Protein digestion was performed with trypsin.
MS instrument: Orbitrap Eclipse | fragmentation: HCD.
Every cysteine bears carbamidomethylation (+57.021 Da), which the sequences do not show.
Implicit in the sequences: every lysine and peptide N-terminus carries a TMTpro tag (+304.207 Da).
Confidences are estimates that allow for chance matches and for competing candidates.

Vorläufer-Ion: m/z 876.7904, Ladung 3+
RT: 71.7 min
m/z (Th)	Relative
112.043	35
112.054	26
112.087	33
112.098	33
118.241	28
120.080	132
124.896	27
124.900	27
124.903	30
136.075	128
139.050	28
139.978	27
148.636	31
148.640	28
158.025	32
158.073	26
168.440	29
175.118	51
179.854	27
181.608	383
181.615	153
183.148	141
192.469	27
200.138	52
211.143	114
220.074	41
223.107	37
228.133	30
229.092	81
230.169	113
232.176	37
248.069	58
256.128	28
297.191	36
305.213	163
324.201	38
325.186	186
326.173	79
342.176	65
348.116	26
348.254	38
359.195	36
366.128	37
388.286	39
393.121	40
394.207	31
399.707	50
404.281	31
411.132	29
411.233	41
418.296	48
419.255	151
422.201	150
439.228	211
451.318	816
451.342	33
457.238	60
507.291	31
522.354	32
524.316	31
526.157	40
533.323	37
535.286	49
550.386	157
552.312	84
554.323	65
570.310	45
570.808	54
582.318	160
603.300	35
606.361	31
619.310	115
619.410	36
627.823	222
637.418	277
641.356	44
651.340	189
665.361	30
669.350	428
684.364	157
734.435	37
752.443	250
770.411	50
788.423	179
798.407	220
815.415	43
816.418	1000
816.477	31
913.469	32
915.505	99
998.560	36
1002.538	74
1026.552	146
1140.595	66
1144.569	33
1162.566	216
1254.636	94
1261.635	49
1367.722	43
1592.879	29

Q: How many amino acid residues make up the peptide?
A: 17 residues long.

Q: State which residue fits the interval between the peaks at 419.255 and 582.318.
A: The separation is 163.063, consistent with tyrosine (Y) at residue mass 163.063.

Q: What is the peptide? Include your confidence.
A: NYSFPLNNLVCSYDSVK
Confidence in the match: high, 99%

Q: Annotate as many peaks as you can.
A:
816.418  b4
451.318  y1
669.350  b3
637.418  y3
752.443  y4
798.407  b4-18
1162.566  y7
439.228  internal-PLNN
651.340  b3-18
325.186  internal-PLN
788.423  a4
305.213  whole tag
582.318  b2
550.386  y2
419.255  b1
1026.552  b6
183.148  internal-PL-28
120.080  Imm-F
136.075  Imm-Y
211.143  internal-PL
915.505  y5
1254.636  b8
552.312  internal-PLNNL
229.092  internal-NN
1002.538  y6
1140.595  b7
342.176  internal-LNN
554.323  a2
248.069  internal-CS
200.138  internal-LN-28
1261.635  y8
641.356  a3
1367.722  b9
220.074  internal-CS-28
526.157  internal-CSYD
393.121  internal-CSY-18
366.128  internal-SYD
734.435  y4-18
998.560  a6
619.410  y3-18
913.469  b5
228.133  internal-LN
411.132  internal-CSY
348.116  internal-SYD-18

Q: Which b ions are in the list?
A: b1, b2, b3, b4, b5, b6, b7, b8 and b9.

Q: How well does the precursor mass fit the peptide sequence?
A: Error in ppm: -2.2 (calculated m/z 876.7923).